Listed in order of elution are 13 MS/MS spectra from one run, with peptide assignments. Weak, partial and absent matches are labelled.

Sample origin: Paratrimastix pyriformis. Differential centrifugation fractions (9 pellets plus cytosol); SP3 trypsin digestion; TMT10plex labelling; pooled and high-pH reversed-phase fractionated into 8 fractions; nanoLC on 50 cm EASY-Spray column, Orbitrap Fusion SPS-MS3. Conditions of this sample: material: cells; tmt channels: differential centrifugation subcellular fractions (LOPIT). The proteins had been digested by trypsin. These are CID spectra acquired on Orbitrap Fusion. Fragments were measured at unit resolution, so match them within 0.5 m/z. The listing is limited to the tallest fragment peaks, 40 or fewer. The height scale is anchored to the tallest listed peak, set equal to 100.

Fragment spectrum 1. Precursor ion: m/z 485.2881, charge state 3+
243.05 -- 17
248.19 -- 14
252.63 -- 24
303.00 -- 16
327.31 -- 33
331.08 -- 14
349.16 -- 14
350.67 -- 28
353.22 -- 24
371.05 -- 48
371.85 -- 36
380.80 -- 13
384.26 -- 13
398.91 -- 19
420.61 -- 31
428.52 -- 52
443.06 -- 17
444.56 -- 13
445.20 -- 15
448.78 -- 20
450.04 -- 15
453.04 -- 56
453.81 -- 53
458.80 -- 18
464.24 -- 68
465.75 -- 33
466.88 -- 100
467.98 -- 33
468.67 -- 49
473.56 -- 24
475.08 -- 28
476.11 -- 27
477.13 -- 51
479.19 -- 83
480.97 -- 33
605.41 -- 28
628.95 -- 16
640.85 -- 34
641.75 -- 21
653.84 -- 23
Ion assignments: nothing assigned
Possible identities: no reliable match

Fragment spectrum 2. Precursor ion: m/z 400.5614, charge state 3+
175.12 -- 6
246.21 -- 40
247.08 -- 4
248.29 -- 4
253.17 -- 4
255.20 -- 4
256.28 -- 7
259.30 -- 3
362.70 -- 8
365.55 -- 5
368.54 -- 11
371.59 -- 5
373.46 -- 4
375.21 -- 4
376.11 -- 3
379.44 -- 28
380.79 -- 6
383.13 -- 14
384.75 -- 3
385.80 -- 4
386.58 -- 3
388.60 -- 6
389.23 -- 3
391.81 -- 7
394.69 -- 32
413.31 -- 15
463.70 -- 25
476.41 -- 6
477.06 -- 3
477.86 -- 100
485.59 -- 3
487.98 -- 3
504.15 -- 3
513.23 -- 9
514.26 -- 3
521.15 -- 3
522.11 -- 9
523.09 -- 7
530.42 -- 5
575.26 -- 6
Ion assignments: [(175.12, "y1"), (246.21, "y2"), (375.21, "y3"), (504.15, "y4"), (575.26, "y5"), (413.31, "b6++"), (477.86, "b7++"), (513.23, "b8++"), (394.69, "parent-H2O+++")]
Possible identities: {"[TMT6plex]-RPAAAEEAR": "80%"}

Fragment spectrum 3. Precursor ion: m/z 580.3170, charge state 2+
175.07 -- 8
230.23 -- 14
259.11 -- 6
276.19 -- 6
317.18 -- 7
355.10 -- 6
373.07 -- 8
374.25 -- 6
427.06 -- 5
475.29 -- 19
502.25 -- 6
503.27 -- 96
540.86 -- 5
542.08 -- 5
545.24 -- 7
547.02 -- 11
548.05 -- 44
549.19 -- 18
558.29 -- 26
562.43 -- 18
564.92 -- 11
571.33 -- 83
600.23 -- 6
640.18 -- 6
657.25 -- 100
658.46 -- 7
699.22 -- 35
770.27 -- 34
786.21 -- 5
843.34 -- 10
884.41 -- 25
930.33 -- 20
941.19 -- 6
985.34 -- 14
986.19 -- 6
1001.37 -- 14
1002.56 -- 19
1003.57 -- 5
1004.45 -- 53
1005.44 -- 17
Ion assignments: nothing assigned
Possible identities: not identified

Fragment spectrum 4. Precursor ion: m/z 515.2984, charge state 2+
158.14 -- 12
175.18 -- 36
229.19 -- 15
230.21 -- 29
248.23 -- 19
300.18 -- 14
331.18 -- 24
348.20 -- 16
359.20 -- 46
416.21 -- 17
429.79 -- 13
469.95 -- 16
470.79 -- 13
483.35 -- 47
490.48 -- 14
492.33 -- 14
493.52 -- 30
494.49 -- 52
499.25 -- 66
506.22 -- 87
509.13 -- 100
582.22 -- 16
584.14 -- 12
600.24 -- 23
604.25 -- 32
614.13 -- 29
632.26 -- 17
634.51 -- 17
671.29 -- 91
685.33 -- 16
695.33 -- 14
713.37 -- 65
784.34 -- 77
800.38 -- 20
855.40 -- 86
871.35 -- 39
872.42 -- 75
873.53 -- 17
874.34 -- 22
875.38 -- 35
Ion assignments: [(175.18, "y1"), (671.29, "y7"), (359.20, "b1"), (416.21, "b2"), (600.24, "b4"), (713.37, "b5"), (784.34, "b6"), (855.40, "b7"), (300.18, "y3-NH3"), (582.22, "b4-H2O"), (695.33, "b5-H2O"), (331.18, "a1"), (685.33, "a5"), (506.22, "parent-H2O++")]
Possible identities: {"[TMT6plex]-EGPSLAAR": "90%"}
Chemical formula: C41[13C]4H77N12[15N]O14
Precursor error: +0.5 ppm

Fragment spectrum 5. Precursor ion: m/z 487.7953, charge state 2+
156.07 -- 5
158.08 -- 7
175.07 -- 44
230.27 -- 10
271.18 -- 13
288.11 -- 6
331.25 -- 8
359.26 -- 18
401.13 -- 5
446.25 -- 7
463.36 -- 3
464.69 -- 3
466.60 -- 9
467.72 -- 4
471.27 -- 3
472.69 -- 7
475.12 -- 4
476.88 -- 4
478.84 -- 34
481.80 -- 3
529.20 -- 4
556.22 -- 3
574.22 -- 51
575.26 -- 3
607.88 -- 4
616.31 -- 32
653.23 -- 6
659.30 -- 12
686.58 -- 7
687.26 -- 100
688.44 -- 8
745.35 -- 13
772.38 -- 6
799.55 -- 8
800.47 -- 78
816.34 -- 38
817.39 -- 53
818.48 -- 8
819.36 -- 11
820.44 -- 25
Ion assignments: nothing assigned
Possible identities: unknown

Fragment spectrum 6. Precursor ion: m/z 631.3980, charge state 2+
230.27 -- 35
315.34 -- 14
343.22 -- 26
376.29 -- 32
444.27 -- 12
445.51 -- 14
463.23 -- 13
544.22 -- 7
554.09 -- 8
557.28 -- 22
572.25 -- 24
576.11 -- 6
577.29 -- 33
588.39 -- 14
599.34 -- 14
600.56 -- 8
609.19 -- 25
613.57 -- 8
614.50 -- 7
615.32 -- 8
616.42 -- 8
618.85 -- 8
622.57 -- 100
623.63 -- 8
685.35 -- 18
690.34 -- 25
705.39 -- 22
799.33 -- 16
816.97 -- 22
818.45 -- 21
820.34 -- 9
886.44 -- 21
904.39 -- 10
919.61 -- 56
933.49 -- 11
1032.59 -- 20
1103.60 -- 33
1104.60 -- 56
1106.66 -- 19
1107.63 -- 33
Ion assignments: [(376.29, "y1"), (463.23, "y2"), (577.29, "y3"), (690.34, "y4"), (818.45, "y5"), (919.61, "y6"), (343.22, "b1"), (444.27, "b2"), (572.25, "b3"), (685.35, "b4"), (799.33, "b5"), (886.44, "b6"), (315.34, "a1"), (544.22, "a3"), (622.57, "parent-H2O++")]
Possible identities: {"[TMT6plex]-LTQLNSK[TMT6plex]": "95%"}
Chemical formula: C50[13C]8H102N12[15N]2O16
Precursor error: +0.6 ppm

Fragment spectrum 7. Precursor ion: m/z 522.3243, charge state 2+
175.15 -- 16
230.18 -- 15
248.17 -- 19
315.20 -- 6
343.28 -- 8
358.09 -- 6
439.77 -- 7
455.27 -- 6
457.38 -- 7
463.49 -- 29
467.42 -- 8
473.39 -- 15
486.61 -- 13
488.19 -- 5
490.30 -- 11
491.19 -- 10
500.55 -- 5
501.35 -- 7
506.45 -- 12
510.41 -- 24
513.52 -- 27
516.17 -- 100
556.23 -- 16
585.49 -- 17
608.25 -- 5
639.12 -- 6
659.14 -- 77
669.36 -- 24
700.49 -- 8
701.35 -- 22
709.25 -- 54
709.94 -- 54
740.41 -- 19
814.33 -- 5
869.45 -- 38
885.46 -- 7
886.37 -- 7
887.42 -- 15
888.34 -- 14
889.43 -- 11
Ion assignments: [(175.15, "y1"), (488.19, "y4"), (701.35, "y6"), (343.28, "b1"), (457.38, "b2"), (556.23, "b3"), (669.36, "b4"), (740.41, "b5"), (869.45, "b6"), (358.09, "y3-NH3"), (315.20, "a1"), (513.52, "parent-H2O++")]
Possible identities: {"[TMT6plex]-INVLAER": "85%"}
Chemical formula: C43[13C]4H83N12[15N]O13
Precursor error: +0.3 ppm

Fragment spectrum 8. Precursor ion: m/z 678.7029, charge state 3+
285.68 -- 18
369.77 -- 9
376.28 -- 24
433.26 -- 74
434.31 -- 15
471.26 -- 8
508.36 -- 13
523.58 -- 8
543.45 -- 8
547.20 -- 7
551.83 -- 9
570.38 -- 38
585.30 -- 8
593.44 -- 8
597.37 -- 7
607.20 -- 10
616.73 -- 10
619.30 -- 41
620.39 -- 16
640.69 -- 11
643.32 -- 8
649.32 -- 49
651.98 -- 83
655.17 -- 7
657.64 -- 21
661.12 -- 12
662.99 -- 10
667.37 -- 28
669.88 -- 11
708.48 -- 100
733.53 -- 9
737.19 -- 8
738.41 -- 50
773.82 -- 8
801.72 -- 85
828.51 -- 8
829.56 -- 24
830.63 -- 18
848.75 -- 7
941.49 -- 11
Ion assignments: [(376.28, "y1"), (433.26, "y2"), (619.30, "y3"), (508.36, "b8++"), (551.83, "b9++"), (616.73, "b10++"), (651.98, "b11++"), (708.48, "b12++"), (801.72, "b13++"), (593.44, "y9-H2O++"), (434.31, "y2 isotope"), (620.39, "y3 isotope")]
Possible identities: {"[TMT6plex]-TEEANGALSEAIWGK[TMT6plex]": "60%"}

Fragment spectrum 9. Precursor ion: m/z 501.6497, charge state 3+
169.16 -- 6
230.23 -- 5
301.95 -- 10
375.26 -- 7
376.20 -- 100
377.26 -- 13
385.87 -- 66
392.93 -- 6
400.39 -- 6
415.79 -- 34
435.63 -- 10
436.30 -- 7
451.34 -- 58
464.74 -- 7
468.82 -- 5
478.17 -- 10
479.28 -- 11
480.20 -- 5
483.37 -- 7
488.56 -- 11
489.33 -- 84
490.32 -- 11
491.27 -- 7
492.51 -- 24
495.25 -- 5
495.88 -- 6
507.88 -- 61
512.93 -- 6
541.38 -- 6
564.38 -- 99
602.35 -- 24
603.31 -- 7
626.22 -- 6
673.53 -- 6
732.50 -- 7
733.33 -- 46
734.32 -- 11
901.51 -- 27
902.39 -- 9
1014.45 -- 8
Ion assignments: [(376.20, "y1"), (489.33, "y2"), (602.35, "y3"), (301.95, "y3++"), (673.53, "y4"), (385.87, "y5++"), (733.33, "b5"), (415.79, "b6++"), (901.51, "b7"), (451.34, "b7++"), (1014.45, "b8"), (507.88, "b8++"), (564.38, "b9++"), (479.28, "y7-NH3++ or y7-H2O++"), (377.26, "y1 isotope"), (490.32, "y2 isotope"), (603.31, "y3 isotope"), (734.32, "b5 isotope"), (902.39, "b7 isotope")]
Possible identities: {"[TMT6plex]-ELGGFPALIK[TMT6plex]": "90%"}
Chemical formula: C66[13C]8H121N13[15N]2O17
Precursor error: -0.1 ppm

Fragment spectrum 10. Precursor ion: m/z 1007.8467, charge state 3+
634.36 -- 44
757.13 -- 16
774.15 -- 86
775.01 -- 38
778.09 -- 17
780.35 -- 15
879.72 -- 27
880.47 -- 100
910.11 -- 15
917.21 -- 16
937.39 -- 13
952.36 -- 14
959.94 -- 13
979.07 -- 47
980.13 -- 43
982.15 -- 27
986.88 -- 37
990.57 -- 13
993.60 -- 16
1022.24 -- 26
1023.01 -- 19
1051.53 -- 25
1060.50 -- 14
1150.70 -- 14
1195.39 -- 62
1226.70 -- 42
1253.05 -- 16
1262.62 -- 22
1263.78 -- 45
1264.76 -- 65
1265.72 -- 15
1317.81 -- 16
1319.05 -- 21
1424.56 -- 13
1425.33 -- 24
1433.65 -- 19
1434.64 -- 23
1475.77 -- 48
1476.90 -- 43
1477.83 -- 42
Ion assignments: [(1051.53, "y9"), (1150.70, "y10"), (1263.78, "y11"), (1475.77, "y13"), (917.21, "y14++"), (1022.24, "y16++"), (634.36, "b3"), (774.15, "b9++"), (1424.56, "b21++"), (1476.90, "y13 isotope")]
Possible identities: {"[TMT6plex]-C[Carbamidomethyl]EDC[Carbamidomethyl]GQPIK[TMT6plex]PDIVFFGEALPDR": "90%"}
Chemical formula: C128[13C]8H211N31[15N]2O40S2
Precursor error: +1.4 ppm

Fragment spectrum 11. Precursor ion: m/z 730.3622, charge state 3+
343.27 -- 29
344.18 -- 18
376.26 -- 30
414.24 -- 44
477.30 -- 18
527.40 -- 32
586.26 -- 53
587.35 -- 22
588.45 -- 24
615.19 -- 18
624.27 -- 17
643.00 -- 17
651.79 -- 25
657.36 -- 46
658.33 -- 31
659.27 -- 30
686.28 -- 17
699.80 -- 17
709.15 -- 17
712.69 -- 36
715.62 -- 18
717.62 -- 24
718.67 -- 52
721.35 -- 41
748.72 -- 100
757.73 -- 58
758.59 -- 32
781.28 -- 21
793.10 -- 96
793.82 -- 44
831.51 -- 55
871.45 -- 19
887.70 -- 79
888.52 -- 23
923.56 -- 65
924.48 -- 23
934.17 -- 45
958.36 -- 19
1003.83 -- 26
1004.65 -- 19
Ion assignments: [(376.26, "y1"), (477.30, "y2"), (624.27, "y3"), (651.79, "y9++"), (923.56, "y15++"), (958.36, "b10"), (643.00, "y9-H2O++")]
Possible identities: {"[Acetyl]-ATEQAESGAAGFQFQFTK[TMT6plex]": "60%"}

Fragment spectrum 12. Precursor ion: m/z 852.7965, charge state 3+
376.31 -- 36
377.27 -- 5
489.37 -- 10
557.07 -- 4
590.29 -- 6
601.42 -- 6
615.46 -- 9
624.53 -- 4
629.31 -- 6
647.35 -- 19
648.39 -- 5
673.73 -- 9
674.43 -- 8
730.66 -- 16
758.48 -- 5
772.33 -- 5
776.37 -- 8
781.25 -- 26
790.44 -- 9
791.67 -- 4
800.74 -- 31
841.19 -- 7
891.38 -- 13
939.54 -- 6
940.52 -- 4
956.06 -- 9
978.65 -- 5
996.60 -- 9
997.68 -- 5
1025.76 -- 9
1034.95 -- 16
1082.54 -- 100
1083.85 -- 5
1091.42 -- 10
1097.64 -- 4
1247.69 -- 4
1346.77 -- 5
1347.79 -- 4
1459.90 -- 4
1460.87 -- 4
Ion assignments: nothing assigned
Possible identities: unassigned

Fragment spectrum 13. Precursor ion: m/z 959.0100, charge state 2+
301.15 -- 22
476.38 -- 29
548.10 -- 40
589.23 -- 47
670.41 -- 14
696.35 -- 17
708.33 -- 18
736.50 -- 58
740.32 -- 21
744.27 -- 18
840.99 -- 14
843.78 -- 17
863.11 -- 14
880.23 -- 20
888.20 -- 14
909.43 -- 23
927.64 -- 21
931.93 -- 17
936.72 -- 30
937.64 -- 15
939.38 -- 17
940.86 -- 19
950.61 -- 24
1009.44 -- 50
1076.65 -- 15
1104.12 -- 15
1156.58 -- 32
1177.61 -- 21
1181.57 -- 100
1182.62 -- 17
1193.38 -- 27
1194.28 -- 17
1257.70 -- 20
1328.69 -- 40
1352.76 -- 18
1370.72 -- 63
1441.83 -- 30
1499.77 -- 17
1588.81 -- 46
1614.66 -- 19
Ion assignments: [(740.32, "y6"), (1181.57, "y10"), (1328.69, "y11"), (1441.83, "y12"), (1588.81, "y13"), (476.38, "b2"), (589.23, "b3"), (736.50, "b4"), (1076.65, "b7"), (1177.61, "b8"), (1257.70, "b9-NH3"), (301.15, "a1"), (708.33, "a4"), (1182.62, "y10 isotope")]
Possible identities: {"[TMT6plex]-VFLFPNETPFASYR": "90%"}
Chemical formula: C90[13C]4H134N19[15N]O23
Precursor error: +1.0 ppm